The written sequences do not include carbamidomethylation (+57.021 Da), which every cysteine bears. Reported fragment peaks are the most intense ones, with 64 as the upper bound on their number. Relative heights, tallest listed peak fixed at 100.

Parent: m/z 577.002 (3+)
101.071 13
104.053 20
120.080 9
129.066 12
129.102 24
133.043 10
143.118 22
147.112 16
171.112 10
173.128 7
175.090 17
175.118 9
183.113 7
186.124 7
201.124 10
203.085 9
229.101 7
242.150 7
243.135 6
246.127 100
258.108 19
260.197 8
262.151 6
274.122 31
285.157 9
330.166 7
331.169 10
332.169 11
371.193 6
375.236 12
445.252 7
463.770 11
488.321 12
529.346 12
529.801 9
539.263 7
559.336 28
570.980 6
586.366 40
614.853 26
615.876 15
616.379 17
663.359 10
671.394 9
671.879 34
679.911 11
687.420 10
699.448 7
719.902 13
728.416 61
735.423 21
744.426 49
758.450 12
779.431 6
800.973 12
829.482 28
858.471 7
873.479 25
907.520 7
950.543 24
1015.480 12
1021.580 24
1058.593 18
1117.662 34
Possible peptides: {"AGIEQLPLKDSFVAIK": "99%"}
Monoisotopic mass: 1727.9822 Da | Backbone bonds with an ion: 10 of 15 | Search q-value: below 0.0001 | Residues the ladder does not order: P7-L8, D10-A14
Fragment annotation: 744.426 (y13++), 1117.662 (y10), 829.482 (y15++), 559.336 (y10++), 129.102 (y1-H2O), 735.423 (y13-H2O++), 147.112 (y1), 615.876 (y11++), 101.071 (a2), 129.066 (b2), 800.973 (y14++), 679.911 (y12++), 120.080 (immonium F), 671.394 (y12-NH3++), 260.197 (y2), 907.520 (y8), 242.150 (b3), 779.431 (y7), 371.193 (b4)
Further peaks fit a co-eluting peptide: CILNGLGKDAAQIISR [z=3] - 175.118 (y1), 262.151 (y2), 274.122 (b2), 375.236 (y3), 488.321 (y4), 616.379 (y5), 687.420 (y6), 758.450 (y7), 873.479 (y8), 1058.593 (y10)

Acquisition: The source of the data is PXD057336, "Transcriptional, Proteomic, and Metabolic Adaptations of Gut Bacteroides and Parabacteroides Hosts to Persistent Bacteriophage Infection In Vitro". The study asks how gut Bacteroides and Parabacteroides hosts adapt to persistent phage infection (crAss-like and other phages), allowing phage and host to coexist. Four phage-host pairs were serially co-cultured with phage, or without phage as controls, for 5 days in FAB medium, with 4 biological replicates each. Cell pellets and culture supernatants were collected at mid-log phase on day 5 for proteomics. For digestion, trypsin was used. Recorded with HCD fragmentation (instrument: Orbitrap Exploris 480).